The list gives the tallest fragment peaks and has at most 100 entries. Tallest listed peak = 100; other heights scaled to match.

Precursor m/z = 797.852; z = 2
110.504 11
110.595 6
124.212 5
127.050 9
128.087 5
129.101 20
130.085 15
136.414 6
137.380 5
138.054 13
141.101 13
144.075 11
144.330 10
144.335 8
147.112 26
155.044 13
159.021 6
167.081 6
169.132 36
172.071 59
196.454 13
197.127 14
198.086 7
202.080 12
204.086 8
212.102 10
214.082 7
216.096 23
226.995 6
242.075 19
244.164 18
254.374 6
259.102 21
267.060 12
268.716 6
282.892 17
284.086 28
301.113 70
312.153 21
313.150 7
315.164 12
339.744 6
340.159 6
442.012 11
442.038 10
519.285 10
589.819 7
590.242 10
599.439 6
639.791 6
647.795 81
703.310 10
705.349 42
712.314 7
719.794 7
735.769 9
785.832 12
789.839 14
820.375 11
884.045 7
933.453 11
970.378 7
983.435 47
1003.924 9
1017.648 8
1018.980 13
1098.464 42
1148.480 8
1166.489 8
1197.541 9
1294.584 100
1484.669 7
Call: NGEPVDYDGERSEK
Chance of being right: 99%
Modifications: none | Calculated mass: 1593.6907 Da | Intensity explained: 59% | Bonds covered: 9 of 13 | Taxon: Sparus aurata
Fragment matches: 1294.584 = y11+, 647.795 = y11++, 301.113 = b3+, 172.071 = b2+, 983.435 = y8+, 705.349 = y6+, 1098.464 = y9+, 169.132 = internal PV-CO, 284.086 = b3-NH3+, 147.112 = y1+, 312.153 = internal PVD, 129.101 = y1-H2O+, 130.085 = y1-NH3+, 197.127 = internal PV, 155.044 = b2-NH3+, 820.375 = y7+, 144.075 = a2+, 519.285 = y4+, 590.242 = internal PVDYD, 703.310 = y12-H2O++, 1197.541 = y10+, 712.314 = y12++

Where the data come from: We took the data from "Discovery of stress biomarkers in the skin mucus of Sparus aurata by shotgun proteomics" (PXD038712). Species sampled: Sparus aurata. Sample details: material: skin mucus; treatment: hypoxia. The enzyme used for digestion was trypsin. Analysis was carried out on Q Exactive.